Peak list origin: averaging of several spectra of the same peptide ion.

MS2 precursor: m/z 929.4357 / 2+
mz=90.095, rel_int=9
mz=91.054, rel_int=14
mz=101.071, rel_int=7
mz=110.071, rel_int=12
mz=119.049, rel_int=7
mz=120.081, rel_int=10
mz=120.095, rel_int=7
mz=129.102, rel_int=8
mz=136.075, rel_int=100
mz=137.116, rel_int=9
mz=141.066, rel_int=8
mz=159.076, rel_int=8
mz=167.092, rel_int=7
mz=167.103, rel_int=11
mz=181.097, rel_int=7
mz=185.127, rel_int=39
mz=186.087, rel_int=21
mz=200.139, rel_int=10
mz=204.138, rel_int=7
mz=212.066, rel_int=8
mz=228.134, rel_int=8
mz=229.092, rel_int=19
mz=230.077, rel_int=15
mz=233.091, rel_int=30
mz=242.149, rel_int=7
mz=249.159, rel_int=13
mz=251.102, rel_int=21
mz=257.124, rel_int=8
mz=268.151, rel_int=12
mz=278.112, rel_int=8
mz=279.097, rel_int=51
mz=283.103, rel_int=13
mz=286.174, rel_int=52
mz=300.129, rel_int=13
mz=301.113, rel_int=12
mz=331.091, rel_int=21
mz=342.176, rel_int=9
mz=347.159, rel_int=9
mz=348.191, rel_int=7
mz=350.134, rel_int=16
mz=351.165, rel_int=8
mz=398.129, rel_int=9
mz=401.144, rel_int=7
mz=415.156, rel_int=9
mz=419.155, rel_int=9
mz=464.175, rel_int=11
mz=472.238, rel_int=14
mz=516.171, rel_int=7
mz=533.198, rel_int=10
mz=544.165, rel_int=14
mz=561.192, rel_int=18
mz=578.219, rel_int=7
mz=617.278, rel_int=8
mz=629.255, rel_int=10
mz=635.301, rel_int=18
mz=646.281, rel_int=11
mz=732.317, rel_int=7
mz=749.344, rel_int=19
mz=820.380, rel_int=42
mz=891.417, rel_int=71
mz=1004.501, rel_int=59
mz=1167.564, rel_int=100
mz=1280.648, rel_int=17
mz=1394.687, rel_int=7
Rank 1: YDANNIYLAANYGETR[Label:13C(6)15N(4)]
Match confidence: 99%
Mods: a heavy SILAC label on R16 | Elemental formula: C75[13C]6H118N18[15N]4O28 | Share of listed intensity explained: 69% | Taxon: Escherichia coli | Order not shown by the fragments: Y1-D2, G13-E14
Peak assignments:
mz,ion
136.075,immonium Y
185.127,y(1)
186.087,internal AN
200.139,internal NI-CO
228.134,internal NI
229.092,internal NN
251.102,a(2)
257.124,internal AAN
278.112,internal NY
279.097,b(2)
286.174,y(2)
300.129,internal ANN
301.113,internal DAN
342.176,internal NNI
348.191,internal YLA
350.134,b(3)
415.156,internal DANN
464.175,b(4)
472.238,y(4)
561.192,b(5)-NH3
578.219,b(5)
635.301,y(5)
732.317,y(6)-NH3
749.344,y(6)
820.380,y(7)
891.417,y(8)
1004.501,y(9)
1167.564,y(10)
1280.648,y(11)
1394.687,y(12)

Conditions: Derived from Escherichia coli. Fragmentation: HCD.